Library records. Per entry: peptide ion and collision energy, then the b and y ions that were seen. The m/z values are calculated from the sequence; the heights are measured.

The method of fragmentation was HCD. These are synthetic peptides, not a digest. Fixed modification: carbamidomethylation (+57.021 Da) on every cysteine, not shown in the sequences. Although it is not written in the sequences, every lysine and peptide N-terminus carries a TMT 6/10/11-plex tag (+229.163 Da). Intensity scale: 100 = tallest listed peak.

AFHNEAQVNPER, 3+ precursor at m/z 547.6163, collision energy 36
m/z 175.119 (I=33) [y1],
m/z 293.171 (I=56) [b3++],
m/z 301.207 (I=20) [b1],
m/z 350.192 (I=100) [b4++],
m/z 401.214 (I=42) [y3],
m/z 414.714 (I=80) [b5++],
m/z 448.276 (I=82) [b2],
m/z 450.232 (I=48) [b6++],
m/z 514.262 (I=29) [b7++],
m/z 515.257 (I=42) [y4],
m/z 563.796 (I=5) [b8++],
m/z 585.335 (I=49) [b3],
m/z 597.286 (I=2) [y10++],
m/z 614.326 (I=56) [y5],
m/z 620.817 (I=2) [b9++],
m/z 699.378 (I=9) [b4],
m/z 742.384 (I=50) [y6],
m/z 813.421 (I=53) [y7],
m/z 828.420 (I=6) [b5],
m/z 899.457 (I=6) [b6],
m/z 942.464 (I=21) [y8],
m/z 1056.507 (I=11) [y9]

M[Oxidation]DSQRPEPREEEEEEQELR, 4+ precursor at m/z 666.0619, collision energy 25
m/z 175.119 (I=9) [y1],
m/z 288.203 (I=60) [y2],
m/z 432.216 (I=11) [b5++],
m/z 448.229 (I=2) [b9+++],
m/z 491.244 (I=3) [b10+++],
m/z 492.233 (I=33) [b2],
m/z 534.258 (I=9) [b11+++],
m/z 545.263 (I=81) [b7++],
m/z 577.272 (I=7) [b12+++],
m/z 579.265 (I=2) [b3],
m/z 620.286 (I=10) [b13+++],
m/z 652.308 (I=3) [y15+++],
m/z 663.300 (I=8) [b14+++],
m/z 674.347 (I=4) [y5],
m/z 694.994 (I=1) [y16+++],
m/z 706.315 (I=10) [b15+++],
m/z 724.005 (I=100) [y17+++],
m/z 749.001 (I=3) [b16+++],
m/z 762.347 (I=2) [y18+++],
m/z 786.860 (I=87) [y12++],
m/z 792.015 (I=94) [b17+++],
m/z 803.389 (I=5) [y6],
m/z 829.710 (I=12) [b18+++],
m/z 899.908 (I=12) [y14++],
m/z 932.432 (I=3) [y7],
m/z 1061.475 (I=2) [y8],
m/z 1319.560 (I=1) [y10]

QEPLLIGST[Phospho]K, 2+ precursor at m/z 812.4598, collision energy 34
m/z 358.229 (I=50) [b1],
m/z 376.276 (I=67) [y1],
m/z 487.271 (I=100) [b2],
m/z 584.324 (I=10) [b3],
m/z 697.408 (I=32) [b4],
m/z 701.343 (I=6) [y4],
m/z 810.492 (I=45) [b5],
m/z 923.576 (I=30) [b6],
m/z 927.511 (I=4) [y6],
m/z 980.598 (I=10) [b7],
m/z 1067.630 (I=5) [b8],
m/z 1137.648 (I=5) [y8]